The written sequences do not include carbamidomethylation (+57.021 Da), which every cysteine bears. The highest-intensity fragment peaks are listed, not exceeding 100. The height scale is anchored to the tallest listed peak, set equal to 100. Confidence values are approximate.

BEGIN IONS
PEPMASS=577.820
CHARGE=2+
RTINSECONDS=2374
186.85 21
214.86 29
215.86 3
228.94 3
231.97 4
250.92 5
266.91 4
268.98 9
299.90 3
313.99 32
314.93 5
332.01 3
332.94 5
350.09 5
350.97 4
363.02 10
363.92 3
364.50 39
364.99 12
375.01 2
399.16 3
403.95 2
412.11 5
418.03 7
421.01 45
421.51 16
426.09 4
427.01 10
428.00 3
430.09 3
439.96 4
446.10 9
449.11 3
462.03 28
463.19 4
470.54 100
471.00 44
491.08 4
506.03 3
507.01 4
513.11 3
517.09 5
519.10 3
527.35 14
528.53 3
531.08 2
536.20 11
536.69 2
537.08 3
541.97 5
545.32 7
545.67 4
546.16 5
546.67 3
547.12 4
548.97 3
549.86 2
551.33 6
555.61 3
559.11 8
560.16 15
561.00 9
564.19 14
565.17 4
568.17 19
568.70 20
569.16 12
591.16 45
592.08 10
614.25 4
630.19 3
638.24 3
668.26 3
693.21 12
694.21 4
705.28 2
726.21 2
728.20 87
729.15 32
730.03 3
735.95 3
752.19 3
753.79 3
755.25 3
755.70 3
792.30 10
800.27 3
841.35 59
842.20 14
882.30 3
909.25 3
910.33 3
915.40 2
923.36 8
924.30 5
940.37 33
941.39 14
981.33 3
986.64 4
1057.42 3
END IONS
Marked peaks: a2 = 186.85, b2 = 214.86, y2 = 231.97, b3 = 313.99, y3 = 363.02, y3 13C = 363.92, y6++ = 364.50, a4 = 399.16, y7++ = 421.01, b4 = 427.01, b4 13C = 428.00, y4 = 462.03, y4 13C = 463.19, y8++ = 470.54, y9++ = 527.35, a5 = 536.20, b5 = 564.19, b5 13C = 565.17, prec-H2O++ = 568.70, y5 = 591.16, y5 13C = 592.08, b6 = 693.21, b6 13C = 694.21, y6 = 728.20, y6 13C = 729.15, b7 = 792.30, y7 = 841.35, y7 13C = 842.20, y8 = 940.37, y8 13C = 941.39
Candidates, best first:
1. TLVIHEVMGR - high
Modified residues: none
Formula: C50H87N15O14S
Share of listed intensity explained: 66%
Backbone bonds with an ion: 8 of 9
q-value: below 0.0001
Residues the ladder does not order: G9-R10

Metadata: Sample species: Rhizobium cf. leguminosarum. Experimental condition: material: whole cell lysate; treatment: sulfoquinovose. Digestion: trypsin. How were the spectra acquired? On LTQ Orbitrap Elite, using CID. Expect fragment mass errors of up to 0.5 m/z.